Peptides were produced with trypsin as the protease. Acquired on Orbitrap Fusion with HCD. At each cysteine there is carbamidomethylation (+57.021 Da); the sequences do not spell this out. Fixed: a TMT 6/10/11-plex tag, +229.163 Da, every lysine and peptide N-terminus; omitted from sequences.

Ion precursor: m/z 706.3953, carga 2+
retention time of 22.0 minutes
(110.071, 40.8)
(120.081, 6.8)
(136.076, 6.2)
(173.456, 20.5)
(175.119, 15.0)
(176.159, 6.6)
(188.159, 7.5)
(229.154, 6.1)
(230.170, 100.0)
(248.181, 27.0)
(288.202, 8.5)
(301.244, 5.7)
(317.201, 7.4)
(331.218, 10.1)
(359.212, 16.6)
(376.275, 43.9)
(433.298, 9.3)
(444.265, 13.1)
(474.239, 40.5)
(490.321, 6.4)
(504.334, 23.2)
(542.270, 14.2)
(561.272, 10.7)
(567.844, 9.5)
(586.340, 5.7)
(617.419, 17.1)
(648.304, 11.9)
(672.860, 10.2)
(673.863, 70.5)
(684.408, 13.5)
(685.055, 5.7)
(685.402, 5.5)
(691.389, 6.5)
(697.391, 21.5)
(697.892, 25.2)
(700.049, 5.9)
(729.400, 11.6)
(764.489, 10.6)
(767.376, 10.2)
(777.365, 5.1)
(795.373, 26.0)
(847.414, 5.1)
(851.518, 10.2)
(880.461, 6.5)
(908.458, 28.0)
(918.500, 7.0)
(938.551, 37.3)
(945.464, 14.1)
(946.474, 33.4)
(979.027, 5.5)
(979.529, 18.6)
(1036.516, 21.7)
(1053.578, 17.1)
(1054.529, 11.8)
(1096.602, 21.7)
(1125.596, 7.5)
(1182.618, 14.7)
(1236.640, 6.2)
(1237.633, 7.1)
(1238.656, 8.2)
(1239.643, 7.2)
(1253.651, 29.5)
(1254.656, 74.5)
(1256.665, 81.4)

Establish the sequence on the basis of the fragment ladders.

The precursor at m/z 706.3953 with charge 2+ has a neutral mass of 1410.776 Da.

For the y series, read from the C-terminus and start from water plus a proton (19.018):
y1 376.275: +357.257 = K(+229.16)
y2 504.334: +128.059 = Q
y3 617.419: +113.085 = L/I
y4 764.489: +147.070 = F
y5 851.518: +87.029 = S
y6 938.551: +87.033 = S
y7 1053.578: +115.027 = D
Remaining mass between the last y ion and MH+: 358.21 = E with the terminal +229.16

b ladder from the N-terminus, baseline proton = 1.007:
b1 359.212: +358.205 = E with the terminal +229.16
b2 474.239: +115.027 = D
b3 561.272: +87.033 = S
b4 648.304: +87.032 = S
b5 795.373: +147.069 = F
b6 908.458: +113.085 = L/I
b7 1036.516: +128.058 = Q
Whole peptide (MH+, less water) minus the last b ion: 357.26 = K(+229.16)

The sequence assigned to this spectrum is EDSSFLQK, and its computed mass is 1410.776 Da. These steps cannot tell L from I.

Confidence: almost certain
Identified fragments:
376.275  y1
504.334  y2
617.419  y3
764.489  y4
851.518  y5
938.551  y6
1053.578  y7
359.212  b1
474.239  b2
561.272  b3
648.304  b4
795.373  b5
908.458  b6
1036.516  b7
777.365  b5-H2O
331.218  a1
767.376  a5
880.461  a6
697.391  p-H2O(2+)
120.081  imm(F)
230.170  intact tag
697.892  p-H2O(2+) M+1